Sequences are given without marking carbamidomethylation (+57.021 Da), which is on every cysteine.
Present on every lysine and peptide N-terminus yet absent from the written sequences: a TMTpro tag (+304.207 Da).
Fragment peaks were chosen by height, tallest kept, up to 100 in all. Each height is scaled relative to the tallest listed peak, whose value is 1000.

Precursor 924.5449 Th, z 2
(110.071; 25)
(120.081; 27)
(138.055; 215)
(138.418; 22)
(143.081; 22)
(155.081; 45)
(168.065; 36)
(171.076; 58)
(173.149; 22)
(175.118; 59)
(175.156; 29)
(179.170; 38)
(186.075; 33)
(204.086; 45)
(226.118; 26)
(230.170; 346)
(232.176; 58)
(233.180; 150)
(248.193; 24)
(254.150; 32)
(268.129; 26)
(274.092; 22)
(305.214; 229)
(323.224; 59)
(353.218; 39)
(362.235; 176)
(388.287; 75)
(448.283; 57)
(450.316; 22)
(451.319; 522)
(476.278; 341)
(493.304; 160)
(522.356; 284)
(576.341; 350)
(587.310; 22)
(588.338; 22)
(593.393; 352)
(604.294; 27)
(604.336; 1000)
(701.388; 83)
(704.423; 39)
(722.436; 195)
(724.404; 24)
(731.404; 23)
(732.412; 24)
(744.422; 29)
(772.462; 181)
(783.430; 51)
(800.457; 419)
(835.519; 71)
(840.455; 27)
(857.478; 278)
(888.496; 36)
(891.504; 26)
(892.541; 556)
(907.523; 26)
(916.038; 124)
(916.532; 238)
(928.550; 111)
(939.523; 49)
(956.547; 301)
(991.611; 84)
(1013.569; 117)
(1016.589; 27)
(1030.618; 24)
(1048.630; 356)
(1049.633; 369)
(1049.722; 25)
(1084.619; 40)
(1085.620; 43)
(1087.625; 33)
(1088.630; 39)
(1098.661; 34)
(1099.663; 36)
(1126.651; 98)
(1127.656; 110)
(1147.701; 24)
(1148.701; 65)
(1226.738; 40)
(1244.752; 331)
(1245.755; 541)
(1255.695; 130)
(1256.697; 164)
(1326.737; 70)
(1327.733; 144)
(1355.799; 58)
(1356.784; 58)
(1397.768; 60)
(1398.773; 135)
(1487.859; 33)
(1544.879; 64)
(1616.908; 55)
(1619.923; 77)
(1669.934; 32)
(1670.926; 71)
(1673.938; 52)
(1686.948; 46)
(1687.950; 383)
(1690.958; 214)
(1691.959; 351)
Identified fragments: y1 +K (451.319), y2 +A (522.356), y3 +A (593.393), y4 +E (722.436), y5 +L (835.519), y6 +G (892.541), y7 +V (991.611), y8 +G (1048.630), y9 +V (1147.701), y10 +P (1244.752), b1 +G (362.235), b2 +N (476.278), b3 +Q (604.336), b4 +P (701.388), b5 +V (800.457), b6 +G (857.478), b7 +V (956.547), b8 +G (1013.569), b9 +L (1126.651), b10 +E (1255.695), b11 +A (1326.737), b12 +A (1397.768), y4-H2O (704.423), y8-H2O (1030.618), y10-H2O (1226.738), b3-NH3 (587.310), b5-NH3 (783.430), b6-NH3 (840.455), b7-NH3 (939.523), a2 (448.283), a3 (576.341), a5 (772.462), a7 (928.550), a9 (1098.661), p-NH3²⁺ (916.038), int. AA (143.081), int. QP (226.118), int. PVG (254.150), int. PVGV (353.218), tag ion (305.214), p-NH3²⁺ 13C (916.532), y8 13C (1049.633), a9 13C (1099.663), b9 13C (1127.656), b10 13C (1256.697)
Candidates, best first:
- GNQPVGVGLEAAK, probability 0.99
Chemical formula: C69[13C]14H140N18[15N]4O24 | Calculated monoisotopic mass: 1847.0762 Da | Explained intensity: 65% | Protein's organism: Homo sapiens | Measured neutral mass: 1847.075 Da | Order not fixed by the main ion series: none

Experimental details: Organism: Homo sapiens. Enzymatic digestion was performed using trypsin. The fragmentation method was HCD, and the measurements were made on Orbitrap Exploris 480.